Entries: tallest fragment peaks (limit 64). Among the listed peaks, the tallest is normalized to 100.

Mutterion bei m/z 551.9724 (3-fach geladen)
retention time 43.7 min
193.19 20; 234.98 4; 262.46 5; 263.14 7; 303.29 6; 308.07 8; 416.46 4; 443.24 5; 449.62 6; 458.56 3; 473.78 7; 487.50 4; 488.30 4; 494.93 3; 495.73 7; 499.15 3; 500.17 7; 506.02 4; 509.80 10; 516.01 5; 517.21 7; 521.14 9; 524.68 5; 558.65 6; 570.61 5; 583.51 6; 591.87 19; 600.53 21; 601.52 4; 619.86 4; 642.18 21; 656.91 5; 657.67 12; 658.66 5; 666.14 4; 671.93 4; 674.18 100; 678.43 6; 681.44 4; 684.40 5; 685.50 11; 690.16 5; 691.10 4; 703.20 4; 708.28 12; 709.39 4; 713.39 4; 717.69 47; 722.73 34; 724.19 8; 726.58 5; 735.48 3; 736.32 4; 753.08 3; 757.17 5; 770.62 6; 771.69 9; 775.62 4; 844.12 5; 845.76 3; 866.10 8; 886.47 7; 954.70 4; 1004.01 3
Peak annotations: 193.19 (a1), 303.29 (y2), 416.46 (y3), 487.50 (y4), 558.65 (y5), 583.51 (b4), 591.87 (y11-H2O++), 600.53 (y11++), 657.67 (y6), 658.66 (y6 M+1), 674.18 (y12++), 684.40 (b5), 717.69 (y13++), 770.62 (y7), 771.69 (b6)
Likeliest peptide: (cam)-YSM(ox)QTSLIVAALKR
P(correct): 0.85
Mods: carbamidomethylation on the N-terminus and oxidation on M3 | Formula: C72H124N20O22S | Calculated monoisotopic mass: 1652.8920 Da | Precursor error: +2.0 ppm | Matched intensity: 47% | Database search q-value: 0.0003 | Taxon: Mus musculus | Precursor neutral mass: 1652.895 Da | Order taken from the database: K13-R14

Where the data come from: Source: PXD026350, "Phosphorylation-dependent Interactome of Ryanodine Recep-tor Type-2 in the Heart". The sample analysed here came from Mus musculus. Recorded for this sample: material: heart ventricle lysate. Cleaved with trypsin. For these measurements the instrument was LTQ Orbitrap Discovery and fragmentation was done by CID. Fragment m/z values are accurate only to about 0.5.